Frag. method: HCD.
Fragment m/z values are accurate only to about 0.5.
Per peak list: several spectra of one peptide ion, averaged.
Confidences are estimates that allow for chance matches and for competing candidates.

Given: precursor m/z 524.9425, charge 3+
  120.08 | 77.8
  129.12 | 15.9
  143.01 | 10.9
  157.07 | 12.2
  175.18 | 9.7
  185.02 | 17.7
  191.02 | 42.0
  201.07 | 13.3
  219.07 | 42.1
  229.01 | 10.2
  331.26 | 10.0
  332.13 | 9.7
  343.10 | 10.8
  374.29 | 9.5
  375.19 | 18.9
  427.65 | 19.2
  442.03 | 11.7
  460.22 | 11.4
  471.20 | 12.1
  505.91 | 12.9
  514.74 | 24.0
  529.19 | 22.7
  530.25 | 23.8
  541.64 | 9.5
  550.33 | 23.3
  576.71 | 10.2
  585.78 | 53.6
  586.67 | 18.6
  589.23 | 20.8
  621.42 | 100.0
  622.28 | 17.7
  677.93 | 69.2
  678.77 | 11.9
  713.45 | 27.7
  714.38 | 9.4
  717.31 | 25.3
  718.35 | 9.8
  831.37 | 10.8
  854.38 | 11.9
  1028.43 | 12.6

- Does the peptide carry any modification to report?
  No modifications to list.

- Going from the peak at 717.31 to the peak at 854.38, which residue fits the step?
  That is a gap of 137.07, so it matches histidine (H) (residue mass 137.06).

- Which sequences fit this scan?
  FALAAASSHKEEVGR
Probability: 99%

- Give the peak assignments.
  120.08 imm. F; 157.07 y(1)-H2O; 175.18 y(1); 191.02 a(2); 201.07 b(2)-H2O; 219.07 b(2); 331.26 y(3); 375.19 a(4); 427.65 y(7)++; 460.22 y(4); 471.20 y(8)++; 505.91 y(9)-H2O++; 514.74 y(9)++; 550.33 y(10)++; 576.71 y(11)-H2O++; 585.78 y(11)++; 589.23 y(5); 621.42 y(12)++; 677.93 y(13)++; 713.45 y(14)++; 717.31 y(6); 718.35 y(6) iso1; 854.38 y(7); 1028.43 y(9)

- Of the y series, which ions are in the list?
  y1, y3, y4, y5, y6, y7, y8, y9, y10, y11, y12, y13 and y14.

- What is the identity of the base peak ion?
  At m/z 621.42: y(12)++, corresponding to the last 12 residues (AAASSHKEEVGR), charge 2+.